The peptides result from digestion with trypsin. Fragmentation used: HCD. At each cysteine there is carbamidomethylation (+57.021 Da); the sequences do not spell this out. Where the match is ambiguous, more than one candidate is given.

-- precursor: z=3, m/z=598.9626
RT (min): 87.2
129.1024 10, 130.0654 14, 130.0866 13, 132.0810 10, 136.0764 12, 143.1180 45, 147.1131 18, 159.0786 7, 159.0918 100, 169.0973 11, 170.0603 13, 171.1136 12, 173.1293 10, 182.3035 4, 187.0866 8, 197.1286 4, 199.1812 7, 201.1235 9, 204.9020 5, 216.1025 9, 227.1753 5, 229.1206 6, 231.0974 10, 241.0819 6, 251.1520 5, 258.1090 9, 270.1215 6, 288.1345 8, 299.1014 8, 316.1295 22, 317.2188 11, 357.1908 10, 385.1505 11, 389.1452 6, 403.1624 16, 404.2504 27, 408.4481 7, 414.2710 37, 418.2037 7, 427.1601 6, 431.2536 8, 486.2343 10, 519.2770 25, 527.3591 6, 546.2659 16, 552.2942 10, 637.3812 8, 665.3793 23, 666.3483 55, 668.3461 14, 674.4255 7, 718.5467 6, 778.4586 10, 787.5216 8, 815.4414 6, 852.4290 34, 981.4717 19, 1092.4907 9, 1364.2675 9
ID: AVWESIQEWFDSGIK
Match confidence: confident, 99%
Calculated monoisotopic mass: 1793.8625 Da
Precursor error: +2.0 ppm
Order taken from the database: A1-V2, S5-Q7, G13-I14
Fragment ions:
159.09  imm(W)
666.35  y6
143.12  a2
852.43  y7
404.25  y4
519.28  y5
316.13  int(WE)
981.47  y8
147.11  y1
546.27  y9-H2O 2+
403.16  int(WES)
668.35  b6-H2O
130.09  y1-NH3
171.11  b2
317.22  y3
385.15  int(WES-H2O)
486.23  b4
173.13  int(SI-CO)
129.10  y1-H2O
357.19  b3
258.11  int(QE)
1092.49  y9-NH3
201.12  int(SI)
288.13  int(WE-CO)
418.20  y7-NH3 2+